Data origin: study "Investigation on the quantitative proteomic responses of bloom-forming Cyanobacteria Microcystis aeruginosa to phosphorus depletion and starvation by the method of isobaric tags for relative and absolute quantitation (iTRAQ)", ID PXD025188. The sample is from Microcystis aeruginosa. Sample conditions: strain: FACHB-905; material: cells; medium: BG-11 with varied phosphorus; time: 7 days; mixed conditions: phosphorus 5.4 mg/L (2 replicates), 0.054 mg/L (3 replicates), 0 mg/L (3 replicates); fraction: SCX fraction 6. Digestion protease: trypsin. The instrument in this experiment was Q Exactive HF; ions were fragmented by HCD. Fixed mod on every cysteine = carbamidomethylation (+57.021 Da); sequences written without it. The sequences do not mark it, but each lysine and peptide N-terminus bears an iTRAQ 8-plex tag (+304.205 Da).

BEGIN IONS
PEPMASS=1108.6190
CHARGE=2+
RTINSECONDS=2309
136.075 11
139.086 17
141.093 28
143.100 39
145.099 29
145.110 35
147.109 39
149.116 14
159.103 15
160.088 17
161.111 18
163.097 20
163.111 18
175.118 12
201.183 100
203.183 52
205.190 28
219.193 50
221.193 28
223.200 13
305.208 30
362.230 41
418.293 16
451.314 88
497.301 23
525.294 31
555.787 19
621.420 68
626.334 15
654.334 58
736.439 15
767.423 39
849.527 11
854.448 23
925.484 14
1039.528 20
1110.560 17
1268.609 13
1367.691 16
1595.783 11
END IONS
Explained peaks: 451.314 y1, 621.420 y3, 654.334 b3, 362.230 b1, 767.423 b4, 525.294 b2, 305.208 intact tag, 497.301 a2, 854.448 b5, 1039.528 b7, 1110.560 b8, 1367.691 b11, 626.334 a3, 736.439 y4, 925.484 b6, 136.075 Y immonium, 849.527 y5
Assignment: GYQ[+0.9840]LSANASAVLDGIK
How sure: 99%
Modifications: deamidation on Q3 | Elemental formula: C84[13C]14H162N24[15N]2O31 | Theoretical neutral mass: 2215.2310 Da | Precursor error: -3.4 ppm | Cleavages seen: 12 of 15 | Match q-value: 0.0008 | Taxon: Microcystis aeruginosa | Neutral mass: 2215.223 Da | Residues whose order the peaks leave open: S9-V11, G14-I15